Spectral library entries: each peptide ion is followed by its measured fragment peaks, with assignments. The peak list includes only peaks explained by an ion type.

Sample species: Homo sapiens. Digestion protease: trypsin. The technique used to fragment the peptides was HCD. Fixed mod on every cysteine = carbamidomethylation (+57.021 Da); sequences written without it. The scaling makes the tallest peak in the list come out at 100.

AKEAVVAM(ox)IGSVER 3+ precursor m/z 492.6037
158.094 2 y1-17
171.114 2 int(AV)
175.120 19 y1
200.141 4 b2
201.088 6 int(EA)
219.081 7 int(AM(ox))
233.133 5 int(M(ox)I-28)
261.127 2 int(M(ox)I)
287.136 2 y2-17
299.682 1 b6^2+
300.157 5 int(EAV)
304.163 5 y2
318.150 4 int(VAM(ox))
329.183 2 b3
335.203 6 b7^2+
399.224 4 int(EAVV)
400.221 4 b4
403.232 5 y3
465.264 1 b9^2+
471.272 6 precursor-64^3+
490.264 20 y4
499.288 14 b5
529.275 6 y5-18
530.263 2 y5-17
537.294 4 b11^2+
547.286 100 y5
598.356 13 b6
642.358 4 y6-18
651.379 1 b7-18
660.371 57 y6
669.394 32 b7
743.408 5 y7-64
752.433 9 b8-64
807.406 7 y7
814.444 7 y8-64
816.435 13 b8
878.443 5 y8
Confidence in the match: high

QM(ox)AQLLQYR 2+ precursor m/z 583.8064
136.076 2 Y immonium
158.093 2 y1-17
175.120 15 y1
200.104 11 int(AQ)
212.104 4 b2-64
219.080 8 int(M(ox)A)
242.151 3 int(QL)
258.091 8 b2-18
259.075 51 b2-17
276.102 8 b2
283.141 5 b3-64
313.188 3 int(AQL)
321.157 5 y2-17
329.127 3 b3-18
330.112 23 b3-17
338.183 24 y2
347.139 15 b3
448.231 2 y3-18
449.217 5 y3-17
457.187 2 b4-18
458.172 31 b4-17
466.243 39 y3
562.297 3 y4-17
570.272 3 b5-18
571.258 15 b5-17
574.799 100 precursor-18^2+
579.327 62 y4
675.381 2 y5-17
683.350 3 b6-18
692.412 67 y5
803.446 12 y6-17
811.417 2 b7-18
820.470 34 y6
874.481 12 y7-17
891.508 84 y7
974.542 5 y8-64
1038.548 3 y8
Confidence in the match: high

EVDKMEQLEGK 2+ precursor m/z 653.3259
129.103 35 y1-18
147.114 10 y1
186.126 5 y2-18
201.125 39 a2
204.135 51 y2
211.109 7 b2-18
244.130 11 int(DK)
315.167 24 y3-18
326.139 5 b3-18
333.178 6 y3
472.241 6 b4
481.759 9 y8^2+
539.271 14 y9^2+
644.321 100 precursor-18^2+
703.366 23 y6
834.408 56 y7
962.507 9 y8
1077.529 37 y9
Confidence in the match: high

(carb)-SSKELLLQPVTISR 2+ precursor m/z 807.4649
101.071 4 Q immonium
158.093 6 y1-17
175.119 23 y1
197.128 5 int(PV)
199.181 7 int(LL-28)
201.124 5 int(VT)
215.139 6 int(TI)
227.176 13 int(LL)
243.134 12 int(EL)
245.124 8 y2-17
262.151 14 y2
280.166 4 int(PVT-18)
298.176 10 int(PVT)
325.186 3 int(QPV)
328.162 11 b3-18
329.146 7 b3-17
346.172 14 b3
356.219 5 int(ELL)
375.236 5 y3
457.204 5 b4-18
458.188 12 b4-17
475.214 12 b4
476.283 11 y4
571.272 7 b5-17
588.301 4 b5
654.388 6 y6-18
655.377 11 y6-17
672.404 100 y6
782.452 11 y7-18
783.438 12 y7-17
800.464 60 y7
913.548 87 y8
1026.630 63 y9
1139.713 29 y10
1268.753 17 y11
Confidence in the match: high